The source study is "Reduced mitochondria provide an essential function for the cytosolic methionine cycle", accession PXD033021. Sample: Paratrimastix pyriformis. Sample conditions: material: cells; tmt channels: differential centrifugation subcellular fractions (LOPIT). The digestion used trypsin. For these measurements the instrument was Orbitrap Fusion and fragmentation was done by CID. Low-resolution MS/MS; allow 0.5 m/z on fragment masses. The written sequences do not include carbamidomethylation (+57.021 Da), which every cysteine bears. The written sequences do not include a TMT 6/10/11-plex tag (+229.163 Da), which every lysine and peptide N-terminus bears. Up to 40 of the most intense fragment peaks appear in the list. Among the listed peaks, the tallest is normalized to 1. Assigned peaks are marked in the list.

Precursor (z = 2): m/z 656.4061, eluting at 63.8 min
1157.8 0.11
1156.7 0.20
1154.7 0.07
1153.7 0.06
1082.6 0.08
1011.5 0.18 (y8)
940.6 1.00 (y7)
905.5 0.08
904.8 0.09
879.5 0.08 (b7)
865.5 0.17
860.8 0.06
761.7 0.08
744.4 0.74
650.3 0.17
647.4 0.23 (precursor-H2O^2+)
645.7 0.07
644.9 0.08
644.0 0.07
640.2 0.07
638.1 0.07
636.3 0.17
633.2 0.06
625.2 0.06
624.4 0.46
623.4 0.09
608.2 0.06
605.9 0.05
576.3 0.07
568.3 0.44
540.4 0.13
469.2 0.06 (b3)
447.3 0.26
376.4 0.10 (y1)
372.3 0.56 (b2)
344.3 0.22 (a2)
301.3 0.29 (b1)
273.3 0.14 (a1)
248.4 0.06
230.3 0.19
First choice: AAPPAELGK, 0.95
Molecular formula: C54[13C]8H104N12[15N]2O16
Calculated mass: 1310.7964 Da
Matched intensity: 39%
Backbone bonds with an ion: 5 of 8
Species: Paratrimastix pyriformis
Neutral mass: 1310.798 Da
Stretches of unproven order: P4-L7